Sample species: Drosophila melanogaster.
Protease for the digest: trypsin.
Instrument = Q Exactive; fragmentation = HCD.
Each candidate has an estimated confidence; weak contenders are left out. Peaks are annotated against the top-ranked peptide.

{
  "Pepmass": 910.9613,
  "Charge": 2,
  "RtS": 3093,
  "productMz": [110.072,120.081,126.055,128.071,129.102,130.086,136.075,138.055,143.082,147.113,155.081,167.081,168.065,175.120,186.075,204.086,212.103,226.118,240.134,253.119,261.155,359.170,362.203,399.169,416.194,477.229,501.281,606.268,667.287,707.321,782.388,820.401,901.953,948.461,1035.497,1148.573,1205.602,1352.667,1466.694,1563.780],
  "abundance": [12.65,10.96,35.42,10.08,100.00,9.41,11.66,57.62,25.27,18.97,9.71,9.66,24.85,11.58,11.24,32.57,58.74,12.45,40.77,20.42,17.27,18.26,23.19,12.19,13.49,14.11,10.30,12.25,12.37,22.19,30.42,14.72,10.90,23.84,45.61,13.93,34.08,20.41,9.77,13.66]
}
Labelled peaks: 147.113 [y1 +K], 261.155 [y2 +N], 362.203 [y3 +T], 477.229 [y4 +D], 606.268 [y5 +E], 707.321 [y6 +T], 820.401 [y7 +L], 948.461 [y9 +GA], 1035.497 [y10 +S], 1148.573 [y11 +L], 1205.602 [y12 +G], 1352.667 [y13 +F], 1466.694 [y14 +N], 1563.780 [y15 +P], 782.388 [y15++], 129.102 [y1-H2O], 130.086 [y1-NH3], 240.134 [b2-H2O], 901.953 [prec-H2O++], 212.103 [PN internal], 359.170 [PNF internal], 416.194 [PNFG internal], 120.081 [imm. F]
Best candidate: EKPNFGLSGALTEDTNK [probable, 90%]
Modified residues: none
Precursor error: +7.0 ppm
Cleavages seen: 14 of 16
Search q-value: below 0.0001
Source protein: RE68879p (Dmel\CG17168, Q9W5Q1)
Position in protein: 244-260
Species: Drosophila melanogaster
Measured neutral mass: 1819.908 Da